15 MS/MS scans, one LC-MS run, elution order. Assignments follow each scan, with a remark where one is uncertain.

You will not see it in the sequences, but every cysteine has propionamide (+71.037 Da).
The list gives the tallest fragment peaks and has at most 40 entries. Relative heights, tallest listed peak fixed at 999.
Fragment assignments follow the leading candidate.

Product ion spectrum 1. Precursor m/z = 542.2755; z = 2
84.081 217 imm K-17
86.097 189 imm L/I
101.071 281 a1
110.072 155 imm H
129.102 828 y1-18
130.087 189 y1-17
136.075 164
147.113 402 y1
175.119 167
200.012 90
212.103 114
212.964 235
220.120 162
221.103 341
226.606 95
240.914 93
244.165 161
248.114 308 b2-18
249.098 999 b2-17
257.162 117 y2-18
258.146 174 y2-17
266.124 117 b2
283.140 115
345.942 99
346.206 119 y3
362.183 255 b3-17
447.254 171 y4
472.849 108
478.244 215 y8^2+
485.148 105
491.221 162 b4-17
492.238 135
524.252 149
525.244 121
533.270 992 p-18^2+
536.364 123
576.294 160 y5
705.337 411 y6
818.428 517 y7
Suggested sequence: QHLEETAQK
Reliability: 99%
Modified residues: none
Formula: C45H74N14O17
Calculated monoisotopic mass: 1082.5356 Da
Bond coverage: 7 of 8

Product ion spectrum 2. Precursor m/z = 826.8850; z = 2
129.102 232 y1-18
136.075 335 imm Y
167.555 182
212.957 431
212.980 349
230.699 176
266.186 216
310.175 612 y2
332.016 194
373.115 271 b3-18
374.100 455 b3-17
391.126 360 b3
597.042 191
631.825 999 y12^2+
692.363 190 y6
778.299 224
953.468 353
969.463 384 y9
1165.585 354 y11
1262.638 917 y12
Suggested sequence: QDM[Oxidation]PPVGGYGPIDYK
Reliability: 90%
Modified residues: oxidation on M3
Formula: C74H109N17O24S
Calculated monoisotopic mass: 1651.7552 Da
Bond coverage: 5 of 14

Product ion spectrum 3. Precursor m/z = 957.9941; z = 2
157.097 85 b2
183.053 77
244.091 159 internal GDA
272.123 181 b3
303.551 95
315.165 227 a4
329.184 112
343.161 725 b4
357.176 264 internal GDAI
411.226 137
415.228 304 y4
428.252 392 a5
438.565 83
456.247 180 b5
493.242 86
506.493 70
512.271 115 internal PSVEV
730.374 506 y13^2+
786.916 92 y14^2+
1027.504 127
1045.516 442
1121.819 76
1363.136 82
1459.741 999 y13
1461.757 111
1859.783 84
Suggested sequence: VGDAIPSVEVFEKEPGNK
Reliability: 90%
Modified residues: none
Formula: C85H135N21O29
Calculated monoisotopic mass: 1913.9735 Da
Bond coverage: 5 of 17

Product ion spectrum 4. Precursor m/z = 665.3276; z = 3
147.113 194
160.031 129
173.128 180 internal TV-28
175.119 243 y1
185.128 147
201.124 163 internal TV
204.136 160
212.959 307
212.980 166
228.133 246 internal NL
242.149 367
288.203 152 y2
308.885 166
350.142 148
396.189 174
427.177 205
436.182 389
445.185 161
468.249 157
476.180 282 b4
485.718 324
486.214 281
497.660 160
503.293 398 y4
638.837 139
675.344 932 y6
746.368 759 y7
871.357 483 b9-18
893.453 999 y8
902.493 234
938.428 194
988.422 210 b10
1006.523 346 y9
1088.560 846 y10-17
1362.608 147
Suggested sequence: M[Oxidation]QEAPGSATVIFAGDTNLR
Reliability: 90%
Modified residues: oxidation on M1
Formula: C84H136N24O30S
Calculated monoisotopic mass: 1992.9575 Da
Bond coverage: 8 of 18

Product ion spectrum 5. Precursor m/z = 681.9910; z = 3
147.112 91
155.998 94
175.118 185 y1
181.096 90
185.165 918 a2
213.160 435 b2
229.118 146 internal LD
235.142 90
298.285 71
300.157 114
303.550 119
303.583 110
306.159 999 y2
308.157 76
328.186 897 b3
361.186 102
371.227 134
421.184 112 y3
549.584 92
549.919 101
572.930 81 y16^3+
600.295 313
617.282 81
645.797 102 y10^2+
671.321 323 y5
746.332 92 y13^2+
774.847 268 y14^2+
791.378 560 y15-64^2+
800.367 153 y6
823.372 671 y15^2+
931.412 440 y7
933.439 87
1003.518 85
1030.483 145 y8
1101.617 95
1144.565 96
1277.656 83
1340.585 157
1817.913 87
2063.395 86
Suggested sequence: VLDAPGGGSM[Oxidation]LVMEHLDMR
Reliability: 99%
Modified residues: oxidation on M10
Formula: C85H142N24O28S3
Calculated monoisotopic mass: 2042.9588 Da
Bond coverage: 13 of 18

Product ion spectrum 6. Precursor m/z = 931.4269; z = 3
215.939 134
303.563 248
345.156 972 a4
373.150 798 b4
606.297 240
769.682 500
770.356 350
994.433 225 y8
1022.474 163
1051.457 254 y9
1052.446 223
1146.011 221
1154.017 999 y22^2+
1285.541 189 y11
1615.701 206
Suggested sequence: [Gln->pyro-Glu]-QGGFLPGGGSLHSPMTPHGPDANCFEK
Reliability: 60%

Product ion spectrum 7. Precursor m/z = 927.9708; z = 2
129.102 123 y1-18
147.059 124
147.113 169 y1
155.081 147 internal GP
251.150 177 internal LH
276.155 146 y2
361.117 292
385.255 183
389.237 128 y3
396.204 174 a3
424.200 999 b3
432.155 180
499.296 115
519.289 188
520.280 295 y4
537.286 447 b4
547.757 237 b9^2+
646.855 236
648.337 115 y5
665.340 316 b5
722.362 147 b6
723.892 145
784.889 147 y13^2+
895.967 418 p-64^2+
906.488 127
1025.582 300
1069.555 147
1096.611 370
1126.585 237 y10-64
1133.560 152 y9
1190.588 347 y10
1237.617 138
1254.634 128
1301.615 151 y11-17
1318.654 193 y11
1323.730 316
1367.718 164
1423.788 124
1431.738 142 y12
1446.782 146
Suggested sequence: [Acetyl]-MLHLQGPQM[Oxidation]LQMLEK
Reliability: 99%
Modified residues: acetylation on the N-terminus and oxidation on M9
Formula: C80H135N21O23S3
Calculated monoisotopic mass: 1853.9202 Da
Bond coverage: 11 of 14

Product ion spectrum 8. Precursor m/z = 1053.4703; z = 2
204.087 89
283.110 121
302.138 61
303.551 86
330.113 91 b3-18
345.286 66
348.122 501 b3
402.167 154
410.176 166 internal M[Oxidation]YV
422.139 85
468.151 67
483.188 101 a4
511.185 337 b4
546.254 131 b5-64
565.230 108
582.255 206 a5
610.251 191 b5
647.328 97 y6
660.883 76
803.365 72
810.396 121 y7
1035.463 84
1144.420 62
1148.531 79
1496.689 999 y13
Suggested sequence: AEM[Oxidation]YVPMTEDIYNAISDK
Reliability: 90%
Modified residues: oxidation on M3
Formula: C91H140N20O33S2
Calculated monoisotopic mass: 2104.9333 Da
Bond coverage: 5 of 17

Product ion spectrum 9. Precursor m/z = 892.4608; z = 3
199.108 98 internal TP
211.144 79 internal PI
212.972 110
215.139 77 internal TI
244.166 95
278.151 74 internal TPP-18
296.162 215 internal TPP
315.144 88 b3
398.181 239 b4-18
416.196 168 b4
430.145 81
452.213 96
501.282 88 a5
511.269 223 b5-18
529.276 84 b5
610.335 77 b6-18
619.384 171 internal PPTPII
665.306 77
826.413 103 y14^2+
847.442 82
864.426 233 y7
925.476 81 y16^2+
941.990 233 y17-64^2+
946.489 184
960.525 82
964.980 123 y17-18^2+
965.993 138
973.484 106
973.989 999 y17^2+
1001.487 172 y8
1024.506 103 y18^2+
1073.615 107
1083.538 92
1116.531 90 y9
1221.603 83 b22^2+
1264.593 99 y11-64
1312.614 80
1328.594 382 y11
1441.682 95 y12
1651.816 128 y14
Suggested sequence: AGWTIVTPPTPIIPDDHPLWM[Oxidation]SSK
Reliability: 90%
Modified residues: oxidation on M21
Formula: C124H187N29O35S
Calculated monoisotopic mass: 2674.3465 Da
Bond coverage: 13 of 23

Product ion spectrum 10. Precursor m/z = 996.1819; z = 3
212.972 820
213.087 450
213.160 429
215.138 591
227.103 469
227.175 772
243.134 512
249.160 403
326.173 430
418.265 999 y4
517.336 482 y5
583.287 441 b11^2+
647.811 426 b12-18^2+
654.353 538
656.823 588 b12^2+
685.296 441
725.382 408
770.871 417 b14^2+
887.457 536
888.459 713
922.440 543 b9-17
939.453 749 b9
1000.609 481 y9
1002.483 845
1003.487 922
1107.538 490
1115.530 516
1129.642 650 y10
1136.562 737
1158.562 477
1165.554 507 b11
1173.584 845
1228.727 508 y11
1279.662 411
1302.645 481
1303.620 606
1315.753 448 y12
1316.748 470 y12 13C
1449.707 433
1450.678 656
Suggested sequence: QFAAIHAEAPEFVEMSVEQEILVTGIK
Reliability: 90%
Modified residues: none
Formula: C135H212N32O42S
Calculated monoisotopic mass: 2985.5158 Da
Bond coverage: 10 of 26

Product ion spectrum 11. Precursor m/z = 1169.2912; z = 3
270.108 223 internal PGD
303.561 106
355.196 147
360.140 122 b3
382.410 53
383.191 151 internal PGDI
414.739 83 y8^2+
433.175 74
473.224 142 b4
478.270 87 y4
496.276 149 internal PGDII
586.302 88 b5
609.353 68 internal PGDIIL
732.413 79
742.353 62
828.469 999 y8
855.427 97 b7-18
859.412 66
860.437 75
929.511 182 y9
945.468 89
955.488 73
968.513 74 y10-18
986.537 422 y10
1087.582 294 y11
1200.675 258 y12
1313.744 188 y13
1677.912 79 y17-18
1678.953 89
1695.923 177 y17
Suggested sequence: TEELITWVSQFVTLYPGDIILTGTPPGVGVFR
Reliability: 90%
Modified residues: none
Formula: C165H253N37O47
Calculated monoisotopic mass: 3504.8545 Da
Bond coverage: 11 of 31

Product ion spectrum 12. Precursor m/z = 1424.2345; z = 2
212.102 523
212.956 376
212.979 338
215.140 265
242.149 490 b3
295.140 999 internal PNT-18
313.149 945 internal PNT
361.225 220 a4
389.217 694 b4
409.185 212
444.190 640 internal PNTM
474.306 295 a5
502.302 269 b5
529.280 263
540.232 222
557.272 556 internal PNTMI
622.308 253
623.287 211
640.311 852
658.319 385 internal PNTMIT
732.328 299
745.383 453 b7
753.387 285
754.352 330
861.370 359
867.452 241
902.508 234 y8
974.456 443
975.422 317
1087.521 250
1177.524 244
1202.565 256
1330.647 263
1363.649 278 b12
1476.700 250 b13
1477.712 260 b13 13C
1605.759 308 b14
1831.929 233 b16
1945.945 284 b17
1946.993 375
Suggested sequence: GLAFIQDPDGYWIEILNPNTMITII
Reliability: 90%
Modified residues: none
Formula: C133H203N29O38S
Calculated monoisotopic mass: 2846.4565 Da
Bond coverage: 9 of 24

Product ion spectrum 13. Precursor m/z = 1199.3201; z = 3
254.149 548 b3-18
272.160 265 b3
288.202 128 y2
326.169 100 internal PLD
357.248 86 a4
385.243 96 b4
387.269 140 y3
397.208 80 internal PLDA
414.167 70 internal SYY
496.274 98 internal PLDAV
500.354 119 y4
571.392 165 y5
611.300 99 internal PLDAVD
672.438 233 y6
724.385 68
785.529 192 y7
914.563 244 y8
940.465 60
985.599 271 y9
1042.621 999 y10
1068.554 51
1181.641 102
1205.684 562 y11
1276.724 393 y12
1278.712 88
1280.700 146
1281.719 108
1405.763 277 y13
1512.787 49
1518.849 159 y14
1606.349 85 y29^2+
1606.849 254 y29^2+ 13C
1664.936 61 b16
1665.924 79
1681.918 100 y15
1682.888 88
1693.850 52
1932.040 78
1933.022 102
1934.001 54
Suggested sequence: GTLLPLDAVDLTDKLVSYYLEAYGAELTALVLR
Reliability: 99%
Modified residues: none
Formula: C166H267N37O51
Calculated monoisotopic mass: 3594.9437 Da
Bond coverage: 17 of 32

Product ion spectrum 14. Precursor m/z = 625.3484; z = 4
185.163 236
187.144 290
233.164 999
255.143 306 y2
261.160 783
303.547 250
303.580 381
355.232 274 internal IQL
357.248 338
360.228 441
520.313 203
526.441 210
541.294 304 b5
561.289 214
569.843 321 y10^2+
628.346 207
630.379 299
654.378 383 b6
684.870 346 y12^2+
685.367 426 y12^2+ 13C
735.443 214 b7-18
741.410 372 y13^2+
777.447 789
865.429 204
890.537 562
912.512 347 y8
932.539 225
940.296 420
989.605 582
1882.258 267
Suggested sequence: ADIQLLVYTIDDLIDKLSTIVH
Reliability: 90%
Modified residues: none
Formula: C114H188N26O36
Calculated monoisotopic mass: 2497.3680 Da
Bond coverage: 7 of 21

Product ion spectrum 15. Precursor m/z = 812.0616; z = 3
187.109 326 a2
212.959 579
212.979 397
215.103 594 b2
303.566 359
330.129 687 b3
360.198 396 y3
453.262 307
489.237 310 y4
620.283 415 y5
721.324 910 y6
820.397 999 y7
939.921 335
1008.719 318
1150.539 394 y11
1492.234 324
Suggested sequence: DVDVWLWQLEGSSVVTMEGQR
Reliability: 90%
Modified residues: none
Formula: C107H164N28O35S
Calculated monoisotopic mass: 2433.1635 Da
Bond coverage: 8 of 20

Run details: The sample derives from Bos taurus. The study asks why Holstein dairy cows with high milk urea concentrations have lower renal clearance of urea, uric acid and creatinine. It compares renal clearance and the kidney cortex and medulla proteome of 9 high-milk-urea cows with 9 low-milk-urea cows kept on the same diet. Sample details: strain: German Holstein; material: kidney cortex and medulla; medium: total mixed ration, 15% crude protein. Digested with trypsin. The measurements were made on Q Exactive HF.